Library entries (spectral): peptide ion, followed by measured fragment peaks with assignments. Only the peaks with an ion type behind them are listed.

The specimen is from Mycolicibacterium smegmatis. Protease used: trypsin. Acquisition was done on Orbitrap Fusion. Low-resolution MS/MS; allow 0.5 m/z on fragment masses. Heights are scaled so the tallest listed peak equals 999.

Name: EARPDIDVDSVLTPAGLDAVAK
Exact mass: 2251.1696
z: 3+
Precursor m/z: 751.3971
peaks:
1. 129.14,109 = y1-H2O
2. 147.14,105 = y1
3. 218.18,200 = y2
4. 317.27,95 = y3
5. 339.23,148 = b3-H2O
6. 357.19,185 = b3
7. 388.28,230 = y4
8. 421.40,565 = y9(2+)
9. 436.21,106 = b4-H2O
10. 448.99,197 = b8(2+)
11. 454.22,232 = b4
12. 471.96,97 = y10(2+)
13. 503.29,110 = y5
14. 506.40,93 = b9(2+)
15. 549.92,253 = b10(2+)
16. 551.19,124 = b5-H2O
17. 569.27,163 = b5
18. 673.45,268 = y7
19. 674.47,134 = y7 isotope
20. 682.39,130 = b6
21. 744.43,317 = y8
22. 779.41,185 = b7-H2O
23. 797.40,701 = b7
24. 798.43,225 = b7 isotope
25. 841.50,999 = y9
26. 896.42,180 = b8
27. 942.60,454 = y10
28. 943.60,233 = y10 isotope
29. 1011.51,324 = b9
30. 1012.49,170 = b9 isotope
31. 1055.63,188 = y11
32. 1056.65,133 = y11 isotope
33. 1080.55,583 = b10-H2O
34. 1081.56,363 = b10-H2O isotope
35. 1098.60,430 = b10
36. 1099.52,265 = b10 isotope
37. 1179.57,123 = b11-H2O
38. 1197.60,406 = b11
39. 1198.57,284 = b11 isotope
$$$$
Confidence in the match: confident, 99%

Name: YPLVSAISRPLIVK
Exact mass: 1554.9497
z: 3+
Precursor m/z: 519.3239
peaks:
1. 129.10,95 = y1-H2O
2. 130.08,260 = y1-NH3
3. 136.08,618 = imm. Y
4. 147.07,492 = y1
5. 233.12,279 = a2
6. 246.13,251 = y2
7. 261.04,216 = b2
8. 359.08,164 = y3
9. 465.04,329 = y13(3+)
10. 498.70,120 = y9(2+)
11. 542.50,332 = y10(2+)
12. 592.04,999 = y11(2+)
13. 648.65,428 = y12(2+)
14. 812.58,130 = y7
15. 1083.74,370 = y10
$$$$
Confidence in the match: confident, 99%

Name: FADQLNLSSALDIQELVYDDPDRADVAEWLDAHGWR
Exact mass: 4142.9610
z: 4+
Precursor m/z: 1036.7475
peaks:
1. 120.22,128 = imm. F
2. 136.07,93 = imm. Y
3. 159.09,211 = imm. W
4. 175.08,163 = y1
5. 219.14,232 = b2
6. 371.20,122 = y6(2+)
7. 418.31,124 = y3
8. 462.29,160 = b4
9. 555.33,96 = y4
10. 557.31,104 = b5-H2O
11. 575.38,119 = b5
12. 626.40,408 = y5
13. 627.34,190 = y5 isotope
14. 672.38,107 = b6-NH3
15. 741.33,182 = y6
16. 785.48,111 = b7-NH3
17. 802.49,164 = b7
18. 841.74,239 = y14(2+)
19. 854.58,172 = y7
20. 947.83,999 = y16(2+)
21. 1005.18,271 = y17(2+)
22. 1040.64,132 = y8
23. 1062.80,173 = y18(2+)
24. 1144.40,599 = y19(2+)
25. 1194.03,430 = y20(2+)
26. 1250.41,298 = y21(2+)
27. 1314.94,359 = y22(2+)
28. 1370.76,107 = b13-H2O
29. 1378.95,201 = y23(2+)
$$$$
Confidence in the match: confident, 99%